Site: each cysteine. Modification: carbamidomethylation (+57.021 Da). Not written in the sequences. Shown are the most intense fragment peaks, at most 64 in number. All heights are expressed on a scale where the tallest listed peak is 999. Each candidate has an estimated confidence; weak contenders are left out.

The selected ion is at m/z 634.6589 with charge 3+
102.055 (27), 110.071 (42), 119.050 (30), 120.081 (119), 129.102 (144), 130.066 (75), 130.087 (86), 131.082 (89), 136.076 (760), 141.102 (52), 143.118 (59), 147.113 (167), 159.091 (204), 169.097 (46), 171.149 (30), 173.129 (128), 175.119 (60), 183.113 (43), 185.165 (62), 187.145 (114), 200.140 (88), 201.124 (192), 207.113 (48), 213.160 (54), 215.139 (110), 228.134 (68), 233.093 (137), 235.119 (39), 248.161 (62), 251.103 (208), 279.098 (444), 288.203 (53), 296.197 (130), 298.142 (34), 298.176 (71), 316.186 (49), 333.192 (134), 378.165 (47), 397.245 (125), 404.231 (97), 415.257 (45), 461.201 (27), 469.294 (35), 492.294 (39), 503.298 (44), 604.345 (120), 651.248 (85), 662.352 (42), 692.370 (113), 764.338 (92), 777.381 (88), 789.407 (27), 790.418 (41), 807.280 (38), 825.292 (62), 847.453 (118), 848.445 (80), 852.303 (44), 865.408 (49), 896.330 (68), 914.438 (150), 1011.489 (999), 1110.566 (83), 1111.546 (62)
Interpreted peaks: 147.113 [y1+]; 248.161 [y2+]; 662.352 [y5+]; 777.381 [y6+]; 914.438 [y7+]; 1011.489 [y8+]; 1110.566 [y9+]; 279.098 [b2+]; 378.165 [b3+]; 129.102 [y1-H2O+]; 130.087 [y1-NH3+]; 461.201 [b4-H2O+]; 251.103 [a2+]; 173.129 [int. VT-CO]; 183.113 [int. VT-H2O]; 187.145 [int. TL-CO]; 201.124 [int. VT]; 215.139 [int. TL]; 235.119 [int. PH]; 296.197 [int. VVP]; 298.176 [int. TLT-H2O]; 316.186 [int. TLT]; 397.245 [int. TVVP]; 415.257 [int. VTLT]; 764.338 [int. PHDWDI]; 110.071 [imm. H]; 136.076 [imm. Y]; 159.091 [imm. W]
Sequence: YDVTLTVVPHDWDITK
Reliability: 99%
PTMs: none | Formula: C88H132N20O27 | Monoisotopic mass: 1900.9571 Da | Intensity explained: 66% | Cleavages seen: 9 of 15 | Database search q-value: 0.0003 | From protein: Carbamoyl phosphate synthase arginine-specific large chain (Tb05.6E7.720, Q57U86) | Measured neutral mass: 1900.955 Da | Order taken from the database: Y1-D2, T4-V7, W12-I14

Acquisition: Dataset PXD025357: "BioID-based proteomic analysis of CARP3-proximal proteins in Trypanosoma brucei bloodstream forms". Origin (species): Trypanosoma brucei. Recorded for this sample: material: cells; time: bloodstream form. The peptides result from digestion with trypsin. Acquisition was done on Q Exactive. Note that fragments of known charge are reported as if singly charged.